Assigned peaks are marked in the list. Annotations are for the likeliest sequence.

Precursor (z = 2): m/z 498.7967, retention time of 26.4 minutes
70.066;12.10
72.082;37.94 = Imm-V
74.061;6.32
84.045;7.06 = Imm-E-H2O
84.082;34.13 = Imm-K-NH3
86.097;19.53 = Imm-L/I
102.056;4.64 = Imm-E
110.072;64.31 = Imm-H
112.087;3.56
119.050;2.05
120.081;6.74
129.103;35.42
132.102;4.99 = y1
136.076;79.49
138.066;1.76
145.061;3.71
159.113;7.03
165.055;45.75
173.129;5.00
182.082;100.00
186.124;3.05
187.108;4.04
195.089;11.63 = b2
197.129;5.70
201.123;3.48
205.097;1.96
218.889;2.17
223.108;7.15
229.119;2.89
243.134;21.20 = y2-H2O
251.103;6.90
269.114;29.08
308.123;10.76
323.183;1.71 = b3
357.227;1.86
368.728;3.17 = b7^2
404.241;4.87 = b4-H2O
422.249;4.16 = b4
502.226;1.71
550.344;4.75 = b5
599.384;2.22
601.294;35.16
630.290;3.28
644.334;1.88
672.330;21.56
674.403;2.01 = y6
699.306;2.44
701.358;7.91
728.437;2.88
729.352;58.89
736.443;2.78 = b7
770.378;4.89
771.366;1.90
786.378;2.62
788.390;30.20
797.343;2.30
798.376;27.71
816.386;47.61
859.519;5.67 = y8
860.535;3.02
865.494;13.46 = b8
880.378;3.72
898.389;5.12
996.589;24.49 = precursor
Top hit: HGKVKSVEL, probability 99%
Modifications: none
Molecular formula: C44H77N13O13
Calculated mass: 995.5764 Da
Precursor mass error: +2.5 ppm
Measured neutral mass: 995.579 Da
Residues the ladder does not order: S6-V7

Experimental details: The sample is from Homo sapiens. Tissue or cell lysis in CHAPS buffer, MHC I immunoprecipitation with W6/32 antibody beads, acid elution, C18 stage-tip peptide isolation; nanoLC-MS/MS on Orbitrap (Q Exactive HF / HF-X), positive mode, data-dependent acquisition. The sample: extract: MHC class I immunoprecipitated peptides. No protease step here; the peptides were measured undigested.